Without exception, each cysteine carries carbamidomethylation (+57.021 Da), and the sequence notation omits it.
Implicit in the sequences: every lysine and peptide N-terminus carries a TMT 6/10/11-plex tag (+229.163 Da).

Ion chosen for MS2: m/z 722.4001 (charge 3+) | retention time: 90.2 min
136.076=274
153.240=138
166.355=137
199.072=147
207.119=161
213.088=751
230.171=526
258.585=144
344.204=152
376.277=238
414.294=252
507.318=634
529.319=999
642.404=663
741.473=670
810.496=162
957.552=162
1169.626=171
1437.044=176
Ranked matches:
  ALDLVSEPDYVNLMK - firm, 99%
Modifications: only the fixed ones; Elemental formula: C92[13C]8H163N19[15N]2O29S; Monoisotopic mass: 2164.1855 Da; Matched intensity: 84%; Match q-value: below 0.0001; From protein: Ubiquitin carboxyl-terminal hydrolase MINDY-3 (mindy3, A0AUR5); Taxon: Danio rerio; Precursor neutral mass: 2164.178 Da; Residues whose order the peaks leave open: A1-L2, S6-E7, P8-D9, Y10-L13
Ions assigned:
| m/z | ion |
|---|---|
| 136.076 | Imm-Y |
| 213.088 | int PD |
| 230.171 | tag ion |
| 376.277 | y1 |
| 414.294 | b2 |
| 507.318 | y2 |
| 529.319 | b3 |
| 642.404 | b4 |
| 741.473 | b5 |
| 810.496 | b6-18 |
| 957.552 | b7 |
| 1169.626 | b9 |

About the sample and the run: The sample comes from Danio rerio. Proteolytic enzyme: trypsin. MS used: Q Exactive.